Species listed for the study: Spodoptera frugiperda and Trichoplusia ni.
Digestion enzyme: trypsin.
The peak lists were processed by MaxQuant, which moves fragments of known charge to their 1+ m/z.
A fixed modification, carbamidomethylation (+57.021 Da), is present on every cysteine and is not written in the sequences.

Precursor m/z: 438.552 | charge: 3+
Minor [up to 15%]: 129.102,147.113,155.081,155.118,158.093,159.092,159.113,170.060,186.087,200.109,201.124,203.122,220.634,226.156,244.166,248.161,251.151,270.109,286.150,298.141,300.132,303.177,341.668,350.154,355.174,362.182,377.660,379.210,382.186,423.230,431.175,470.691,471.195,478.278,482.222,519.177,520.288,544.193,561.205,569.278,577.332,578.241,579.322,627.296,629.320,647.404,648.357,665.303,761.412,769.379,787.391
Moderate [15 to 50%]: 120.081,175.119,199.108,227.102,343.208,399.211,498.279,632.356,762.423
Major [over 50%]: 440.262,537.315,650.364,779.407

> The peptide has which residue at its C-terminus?
Arginine, symbol R.

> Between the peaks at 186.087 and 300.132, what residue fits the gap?
The distance between the peaks is 114.045, which fits the residue mass of asparagine (N), 114.043.

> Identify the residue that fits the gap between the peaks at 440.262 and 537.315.
Observed 97.053, residue mass 97.053, matched to proline (P).

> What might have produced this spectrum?
ANNMFAQPPPAR [very high, 99%]

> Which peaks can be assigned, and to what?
{"120.081": "immonium F", "158.093": "a2", "175.119": "y1", "186.087": "b2", "220.634": "y4 2+", "300.132": "b3", "343.208": "y3", "350.154": "internal MFA", "423.230": "y4-NH3", "431.175": "b4", "440.262": "y4", "520.288": "y5-NH3", "537.315": "y5", "578.241": "b5"}